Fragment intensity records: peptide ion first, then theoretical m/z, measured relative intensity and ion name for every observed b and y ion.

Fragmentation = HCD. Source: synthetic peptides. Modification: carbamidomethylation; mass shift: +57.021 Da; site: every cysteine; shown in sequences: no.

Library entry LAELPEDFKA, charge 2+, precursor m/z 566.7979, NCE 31
185.128 61 b2+
218.150 9 y2+
314.171 60 b3+
353.674 19 y6++
365.218 13 y3+
410.216 2 y7++
427.255 6 b4+
480.245 10 y4+
609.288 4 y5+
706.341 100 y6+
819.425 24 y7+
948.467 29 y8+
1019.504 24 y9+

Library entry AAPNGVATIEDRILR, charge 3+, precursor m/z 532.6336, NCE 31
143.081 11 b2+
175.119 8 y1+
279.198 5 y4++
336.711 9 y5++
457.775 3 y7++
508.298 15 y8++
543.817 69 y9++
557.388 5 y4+
593.351 12 y10++
621.862 82 y11++
678.883 100 y12++
727.410 80 y13++

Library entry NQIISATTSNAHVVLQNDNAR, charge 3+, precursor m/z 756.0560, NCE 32
175.119 10 y1+
243.109 100 b2+
246.156 1 y2+
356.193 50 b3+
360.199 16 y3+
469.277 3 b4+
475.226 4 y4+
583.307 5 y10++
589.269 7 y5+
618.826 2 y11++
675.847 3 y12++
717.327 15 y6+
719.363 9 y13++
769.887 9 y14++
820.411 13 y15++
830.411 31 y7+
855.930 14 y16++
899.446 53 y17++
929.480 36 y8+
955.988 51 y18++
1012.530 20 y19++
1028.548 24 y9+
1165.607 24 y10+
1236.644 9 y11+
1238.612 2 b12+
1350.687 5 y12+
1437.719 6 y13+
1538.767 3 y14+
1639.815 1 y15+

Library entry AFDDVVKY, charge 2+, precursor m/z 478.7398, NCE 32
182.081 28 y1+
219.113 34 b2+
310.176 100 y2+
334.140 8 b3+
409.245 27 y3+
449.167 10 b4+
508.313 11 y4+
548.235 4 b5+
623.340 25 y5+
738.367 69 y6+
885.435 13 y7+